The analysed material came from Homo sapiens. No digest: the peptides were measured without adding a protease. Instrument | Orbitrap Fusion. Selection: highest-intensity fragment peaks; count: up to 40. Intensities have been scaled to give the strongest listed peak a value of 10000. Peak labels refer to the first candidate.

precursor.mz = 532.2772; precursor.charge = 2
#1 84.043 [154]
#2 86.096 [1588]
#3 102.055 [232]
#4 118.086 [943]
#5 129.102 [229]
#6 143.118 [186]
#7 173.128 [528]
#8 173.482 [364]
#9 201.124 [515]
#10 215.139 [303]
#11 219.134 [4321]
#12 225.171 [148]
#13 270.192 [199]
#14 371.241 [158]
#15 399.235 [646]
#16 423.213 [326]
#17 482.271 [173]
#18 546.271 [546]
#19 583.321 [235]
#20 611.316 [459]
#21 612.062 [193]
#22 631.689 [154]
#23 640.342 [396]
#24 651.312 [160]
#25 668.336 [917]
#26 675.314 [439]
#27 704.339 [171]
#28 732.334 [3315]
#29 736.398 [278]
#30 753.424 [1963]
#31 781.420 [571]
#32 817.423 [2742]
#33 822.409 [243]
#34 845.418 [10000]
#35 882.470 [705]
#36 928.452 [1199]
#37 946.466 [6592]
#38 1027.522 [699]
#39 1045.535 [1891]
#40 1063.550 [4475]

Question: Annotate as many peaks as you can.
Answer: {"b7": 845.418, "b8": 946.466, "p": 1063.550, "y2": 219.134, "b6": 732.334, "a7": 817.423, "imm. L/I": 86.096, "b8-H2O": 928.452, "y1": 118.086, "b6-CH4SO": 668.336, "b8-CH4SO": 882.470, "b3": 399.235, "b7-CH4SO": 781.420, "b4": 546.271, "y2-H2O": 201.124, "b5-CH4SO": 611.316, "b5": 675.314, "b7²⁺": 423.213, "int. IT": 215.139, "imm. E": 102.055, "b2": 270.192, "b4-CH4SO": 482.271, "a6": 704.339, "a3": 371.241, "imm. E-H2O": 84.043}

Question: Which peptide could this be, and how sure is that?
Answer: RLEM(ox)EGITV 0.99

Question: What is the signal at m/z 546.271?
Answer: The peak at m/z 546.271 is the ion b4, which here means the first 4 residues (RLEM), charge 1+.